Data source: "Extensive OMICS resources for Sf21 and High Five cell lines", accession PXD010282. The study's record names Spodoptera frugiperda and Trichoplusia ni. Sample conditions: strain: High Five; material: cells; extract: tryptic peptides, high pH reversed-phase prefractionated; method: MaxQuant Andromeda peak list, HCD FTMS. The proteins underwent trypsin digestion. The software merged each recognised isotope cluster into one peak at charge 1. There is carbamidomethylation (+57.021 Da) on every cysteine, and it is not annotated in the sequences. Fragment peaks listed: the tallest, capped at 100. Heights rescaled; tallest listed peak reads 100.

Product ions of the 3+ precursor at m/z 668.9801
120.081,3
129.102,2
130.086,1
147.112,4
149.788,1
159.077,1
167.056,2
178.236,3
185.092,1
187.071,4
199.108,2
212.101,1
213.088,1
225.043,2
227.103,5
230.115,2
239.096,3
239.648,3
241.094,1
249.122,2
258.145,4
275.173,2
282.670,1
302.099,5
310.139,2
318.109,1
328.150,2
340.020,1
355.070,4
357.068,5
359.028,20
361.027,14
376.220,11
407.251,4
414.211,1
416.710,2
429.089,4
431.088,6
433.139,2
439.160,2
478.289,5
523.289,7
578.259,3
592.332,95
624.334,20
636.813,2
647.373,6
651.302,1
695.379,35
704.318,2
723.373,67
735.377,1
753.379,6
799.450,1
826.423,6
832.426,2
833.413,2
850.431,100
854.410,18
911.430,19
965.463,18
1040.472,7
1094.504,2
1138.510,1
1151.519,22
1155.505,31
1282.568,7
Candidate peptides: {"RHLANMMGEDPETFTQK": "almost certain, 99%"}
Molecular formula: C84H133N25O28S2
Precursor mass error: -0.4 ppm
Intensity explained: 86%
Observed mass: 2003.918 Da
Peaks accounted for:
m/z 120.081: immonium F
m/z 129.102: y1-H2O
m/z 130.086: y1-NH3
m/z 147.112: y1
m/z 159.077: internal GE-CO
m/z 185.092: internal DP-CO
m/z 187.071: internal GE
m/z 199.108: internal PE-CO
m/z 212.101: internal TQ-H2O
m/z 213.088: internal DP
m/z 227.103: internal PE
m/z 230.115: internal TQ
m/z 239.648: b4++
m/z 249.122: internal TF
m/z 258.145: y2-NH3
m/z 275.173: y2
m/z 302.099: internal GED
m/z 310.139: internal PET-H2O
m/z 328.150: internal PET
m/z 376.220: y3
m/z 407.251: b3
m/z 416.710: y7-H2O++
m/z 433.139: internal MGED
m/z 478.289: b4
m/z 523.289: y4
m/z 578.259: b10++
m/z 592.332: b5
m/z 624.334: y5
m/z 695.379: a6
m/z 723.373: b6
m/z 735.377: y6-H2O
m/z 753.379: y6
m/z 826.423: a7
m/z 832.426: y7-H2O
m/z 833.413: y7-NH3
m/z 850.431: y7
m/z 854.410: b7
m/z 911.430: b8
m/z 965.463: y8
m/z 1040.472: b9
m/z 1094.504: y9
m/z 1151.519: y10
m/z 1155.505: b10
m/z 1282.568: y11